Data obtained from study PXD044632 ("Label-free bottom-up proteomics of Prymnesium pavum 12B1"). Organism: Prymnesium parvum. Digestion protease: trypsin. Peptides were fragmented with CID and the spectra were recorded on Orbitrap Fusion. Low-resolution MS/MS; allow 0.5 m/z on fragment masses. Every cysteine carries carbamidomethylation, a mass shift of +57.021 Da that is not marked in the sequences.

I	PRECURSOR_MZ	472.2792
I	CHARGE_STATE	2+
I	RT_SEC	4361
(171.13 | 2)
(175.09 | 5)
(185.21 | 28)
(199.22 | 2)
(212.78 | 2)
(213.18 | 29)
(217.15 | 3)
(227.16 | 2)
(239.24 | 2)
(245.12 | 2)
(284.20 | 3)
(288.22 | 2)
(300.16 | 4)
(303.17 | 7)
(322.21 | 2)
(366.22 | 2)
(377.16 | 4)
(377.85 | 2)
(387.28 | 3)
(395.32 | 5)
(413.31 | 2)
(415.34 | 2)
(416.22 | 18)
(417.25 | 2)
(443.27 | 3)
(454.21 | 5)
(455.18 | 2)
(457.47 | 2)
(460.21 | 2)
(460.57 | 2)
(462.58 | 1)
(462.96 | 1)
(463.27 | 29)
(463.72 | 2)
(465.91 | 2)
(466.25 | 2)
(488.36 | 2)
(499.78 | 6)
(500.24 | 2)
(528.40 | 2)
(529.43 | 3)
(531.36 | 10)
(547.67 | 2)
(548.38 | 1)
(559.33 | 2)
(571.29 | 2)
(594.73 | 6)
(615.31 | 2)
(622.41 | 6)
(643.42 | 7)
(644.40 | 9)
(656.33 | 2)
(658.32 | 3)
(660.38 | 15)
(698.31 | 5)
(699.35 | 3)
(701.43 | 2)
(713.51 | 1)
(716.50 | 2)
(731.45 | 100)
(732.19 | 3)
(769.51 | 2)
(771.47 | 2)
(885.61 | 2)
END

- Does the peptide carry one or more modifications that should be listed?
  Modifications to report: none.

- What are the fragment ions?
  m/z 175.09: y1
m/z 288.22: y2
m/z 416.22: y3
m/z 531.36: y4
m/z 644.40: y5
m/z 731.45: y6
m/z 366.22: y6²⁺
m/z 213.18: b2
m/z 300.16: b3
m/z 413.31: b4
m/z 528.40: b5
m/z 769.51: b7
m/z 395.32: b4-H2O
m/z 185.21: a2
m/z 463.27: precursor-H2O²⁺
m/z 417.25: y3 M+1

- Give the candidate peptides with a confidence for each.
  LVSLDQLR
How sure: confident

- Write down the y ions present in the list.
  y1, y2, y3, y4, y5 and y6.

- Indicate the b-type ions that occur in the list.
  b2, b3, b4, b5 and b7.

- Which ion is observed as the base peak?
  m/z 731.45 is y6: the last 6 residues (SLDQLR), charge 1+.